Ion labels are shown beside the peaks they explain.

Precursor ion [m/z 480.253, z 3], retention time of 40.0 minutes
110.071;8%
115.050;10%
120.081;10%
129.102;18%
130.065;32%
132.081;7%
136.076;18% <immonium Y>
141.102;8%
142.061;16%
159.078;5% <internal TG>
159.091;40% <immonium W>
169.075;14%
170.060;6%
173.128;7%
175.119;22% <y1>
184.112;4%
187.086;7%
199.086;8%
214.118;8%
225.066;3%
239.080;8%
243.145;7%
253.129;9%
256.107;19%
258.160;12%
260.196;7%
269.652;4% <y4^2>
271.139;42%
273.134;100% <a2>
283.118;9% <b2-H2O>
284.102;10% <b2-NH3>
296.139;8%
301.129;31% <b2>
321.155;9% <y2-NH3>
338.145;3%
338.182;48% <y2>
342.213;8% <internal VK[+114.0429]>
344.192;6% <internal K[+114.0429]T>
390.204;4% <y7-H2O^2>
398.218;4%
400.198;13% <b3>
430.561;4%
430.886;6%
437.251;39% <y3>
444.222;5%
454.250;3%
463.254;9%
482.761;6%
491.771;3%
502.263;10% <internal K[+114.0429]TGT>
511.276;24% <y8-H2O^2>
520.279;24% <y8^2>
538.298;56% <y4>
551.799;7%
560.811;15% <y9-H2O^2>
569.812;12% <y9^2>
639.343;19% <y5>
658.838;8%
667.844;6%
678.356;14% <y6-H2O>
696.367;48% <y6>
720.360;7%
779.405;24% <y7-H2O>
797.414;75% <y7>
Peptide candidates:
- NWVK[+114.0429]TGTTVYR | high, 99%
Modified residues: a diglycine remnant of ubiquitin on K4
Share of listed intensity explained: 66%
Protein match: Platelet glycoprotein 4 (Cd36, Q08857)
Residues: 53-63
Observed mass: 1437.737 Da

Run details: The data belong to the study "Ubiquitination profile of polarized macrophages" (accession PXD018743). The sample derives from Mus musculus. The sample: material: macrophages; treatment: vehicle (PBS); extract: K-ε-GG ubiquitin remnant peptide enrichment. Protein cleavage by trypsin. Measured on Q Exactive (HCD).